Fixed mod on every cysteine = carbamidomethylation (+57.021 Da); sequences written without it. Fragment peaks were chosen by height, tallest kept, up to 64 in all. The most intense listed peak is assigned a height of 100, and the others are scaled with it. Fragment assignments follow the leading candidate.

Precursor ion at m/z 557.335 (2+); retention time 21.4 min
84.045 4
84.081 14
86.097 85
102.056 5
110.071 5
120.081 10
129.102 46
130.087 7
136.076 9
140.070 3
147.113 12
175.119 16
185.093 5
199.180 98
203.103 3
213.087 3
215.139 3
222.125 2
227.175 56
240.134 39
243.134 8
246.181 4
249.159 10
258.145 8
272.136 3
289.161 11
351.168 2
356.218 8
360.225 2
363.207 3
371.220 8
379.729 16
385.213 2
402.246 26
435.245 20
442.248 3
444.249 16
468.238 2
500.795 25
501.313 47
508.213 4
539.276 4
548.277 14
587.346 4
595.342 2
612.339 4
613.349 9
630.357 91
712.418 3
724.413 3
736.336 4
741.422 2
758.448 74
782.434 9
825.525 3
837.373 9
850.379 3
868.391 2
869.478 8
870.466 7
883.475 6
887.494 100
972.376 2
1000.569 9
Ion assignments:
* 175.119 = y1
* 289.161 = y2
* 402.246 = y3
* 501.313 = y4
* 630.357 = y5
* 758.448 = y6
* 379.729 = y6++
* 887.494 = y7
* 444.249 = y7++
* 1000.569 = y8
* 500.795 = y8++
* 227.175 = b2
* 356.218 = b3
* 613.349 = b5
* 712.418 = b6
* 272.136 = y2-NH3
* 612.339 = y5-H2O
* 741.422 = y6-NH3
* 371.220 = y6-NH3++
* 869.478 = y7-H2O
* 870.466 = y7-NH3
* 435.245 = y7-H2O++
* 595.342 = b5-H2O
* 199.180 = a2
* 215.139 = internal-LE-CO
* 240.134 = internal-EK-H2O
* 243.134 = internal-LE
* 258.145 = internal-EK
* 84.045 = E-H2O immonium
* 84.081 = K-NH3 immonium
* 86.097 = L/I immonium
* 102.056 = E immonium
Best match: LLEKEVLNR
Match probability: 0.99
Also possible: none
Modified residues: none; Chemical formula: C49H88N14O15; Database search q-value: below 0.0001; Protein: Clp R domain-containing protein (SMACR_08097, A0A8S8ZQW4); Position in protein: 854-862; Protein's organism: Sordaria macrospora; Order taken from the database: none

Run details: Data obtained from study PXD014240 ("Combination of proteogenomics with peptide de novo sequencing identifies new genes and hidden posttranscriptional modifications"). Origin (species): Sordaria macrospora. Sample conditions: strain: R19027 (wild type); genotype: wild type; genome: PRJNA391581; material: mycelium; time: 7 days; medium: BMM liquid medium; method: trypsin digestion, pH 8. Protein cleavage by trypsin.